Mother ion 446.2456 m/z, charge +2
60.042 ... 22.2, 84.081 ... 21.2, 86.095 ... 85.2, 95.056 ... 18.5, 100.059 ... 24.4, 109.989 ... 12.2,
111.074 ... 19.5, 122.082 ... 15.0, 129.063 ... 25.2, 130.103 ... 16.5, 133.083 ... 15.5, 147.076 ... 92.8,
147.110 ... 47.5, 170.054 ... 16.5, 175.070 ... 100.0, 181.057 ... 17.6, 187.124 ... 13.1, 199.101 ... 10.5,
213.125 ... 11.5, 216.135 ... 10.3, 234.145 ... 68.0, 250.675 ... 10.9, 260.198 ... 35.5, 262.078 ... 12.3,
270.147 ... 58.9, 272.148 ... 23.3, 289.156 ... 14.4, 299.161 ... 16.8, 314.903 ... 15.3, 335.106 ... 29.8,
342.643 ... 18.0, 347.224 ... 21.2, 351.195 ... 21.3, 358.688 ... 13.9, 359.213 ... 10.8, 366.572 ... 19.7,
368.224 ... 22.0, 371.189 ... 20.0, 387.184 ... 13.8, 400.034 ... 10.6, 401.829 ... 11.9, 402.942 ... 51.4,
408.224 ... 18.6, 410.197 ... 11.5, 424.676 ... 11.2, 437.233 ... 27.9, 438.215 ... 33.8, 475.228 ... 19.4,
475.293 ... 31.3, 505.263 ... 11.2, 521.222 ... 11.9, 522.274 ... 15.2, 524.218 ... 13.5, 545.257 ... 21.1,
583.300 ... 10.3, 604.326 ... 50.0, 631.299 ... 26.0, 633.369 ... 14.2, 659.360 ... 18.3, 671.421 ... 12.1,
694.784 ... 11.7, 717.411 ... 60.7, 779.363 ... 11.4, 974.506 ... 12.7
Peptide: SSLEQISK
How sure: firm
Mods: none | Chemical formula: C37H66N10O15 | Theoretical neutral mass: 890.4709 Da | Precursor mass error: +6.4 ppm | Explained intensity: 43% | Cleavages seen: 5 of 7 | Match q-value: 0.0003 | Order not shown by the fragments: S7-K8
Peak identities: 84.081 K-NH3 immonium; 86.095 L/I immonium; 147.076 a2; 175.070 b2; 216.135 y2-H2O; 234.145 y2; 270.147 b3-H2O; 347.224 y3; 359.213 y6++; 371.189 int LEQ; 437.233 precursor-H2O++; 475.293 y4; 545.257 b5; 604.326 y5; 717.411 y6

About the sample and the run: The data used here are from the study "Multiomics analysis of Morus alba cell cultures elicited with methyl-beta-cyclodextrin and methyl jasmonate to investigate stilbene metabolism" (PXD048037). Origin (species): Morus alba. Experimental condition: material: suspension culture cells; extract: total protein, phenol extraction, tryptic digest. The digestion used trypsin. Fragmentation: CID; instrument: 6550 iFunnel Q-TOF LC/MS.